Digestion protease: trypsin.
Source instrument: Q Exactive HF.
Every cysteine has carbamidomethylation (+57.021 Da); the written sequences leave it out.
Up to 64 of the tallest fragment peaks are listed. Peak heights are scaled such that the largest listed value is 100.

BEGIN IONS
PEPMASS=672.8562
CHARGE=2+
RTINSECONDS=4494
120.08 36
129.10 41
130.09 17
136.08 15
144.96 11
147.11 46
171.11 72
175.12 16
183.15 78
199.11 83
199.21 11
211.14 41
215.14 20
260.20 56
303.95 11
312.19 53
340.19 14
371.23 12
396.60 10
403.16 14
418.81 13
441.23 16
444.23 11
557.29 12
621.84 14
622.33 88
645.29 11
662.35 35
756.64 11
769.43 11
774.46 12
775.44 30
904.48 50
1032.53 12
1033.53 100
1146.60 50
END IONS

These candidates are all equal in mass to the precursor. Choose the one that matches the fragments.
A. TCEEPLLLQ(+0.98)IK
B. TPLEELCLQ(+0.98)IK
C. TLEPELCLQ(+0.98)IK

Candidate B, TPLEELCLQ(+0.98)IK. Matched b and y ion counts: 3 for A, 11 for B and 8 for C.

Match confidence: 98%
Annotation:
m/z 147.11: y1
m/z 260.20: y2
m/z 662.35: y5
m/z 775.44: y6
m/z 904.48: y7
m/z 1033.53: y8
m/z 1146.60: y9
m/z 622.33: y10^2
m/z 199.11: b2
m/z 312.19: b3
m/z 441.23: b4
m/z 129.10: y1-H2O
m/z 130.09: y1-NH3
m/z 371.23: y3-H2O
m/z 444.23: y7-NH3^2
m/z 171.11: a2
m/z 183.15: internal PL-CO
m/z 211.14: internal PL
m/z 340.19: internal PLE
m/z 403.16: internal ELC